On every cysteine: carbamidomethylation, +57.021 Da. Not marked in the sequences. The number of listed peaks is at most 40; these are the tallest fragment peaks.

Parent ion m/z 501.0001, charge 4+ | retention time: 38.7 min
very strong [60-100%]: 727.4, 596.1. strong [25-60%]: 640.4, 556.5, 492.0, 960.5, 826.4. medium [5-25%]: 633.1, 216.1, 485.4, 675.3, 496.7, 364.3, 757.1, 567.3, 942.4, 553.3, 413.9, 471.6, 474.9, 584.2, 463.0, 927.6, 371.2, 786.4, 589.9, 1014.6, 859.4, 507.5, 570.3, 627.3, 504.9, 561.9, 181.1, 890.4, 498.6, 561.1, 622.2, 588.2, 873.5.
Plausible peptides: {"SQSWSRSAPSTVSSSYKR": 0.99}
Mods: none
Bond coverage: 10 of 17
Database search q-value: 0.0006
Protein: Neurofilament medium polypeptide (NEFM, A0A6J0SBA8)
Location: 36-53
Neutral mass: 1999.971 Da
Order taken from the database: S1-Q2, S5-A8, S15-R18
Ion assignments: 216.1 = b2; 364.3 = y6^2; 413.9 = y7^2; 485.4 = b9-18^2; 496.7 = precursor-18^4; 553.3 = y4; 556.5 = y10^2; 567.3 = y15^3; 588.2 = b11^2; 596.1 = y16^3; 640.4 = y5; 727.4 = y6; 757.1 = y14^2; 826.4 = y7; 873.5 = b8-17; 890.4 = b8; 927.6 = y8; 1014.6 = y9

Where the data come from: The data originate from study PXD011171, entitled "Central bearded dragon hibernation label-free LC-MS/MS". The sample is from Pogona vitticeps. The sample was digested using trypsin. Tandem mass spectra were obtained on Orbitrap Fusion Lumos. Expect fragment mass errors of up to 0.5 m/z.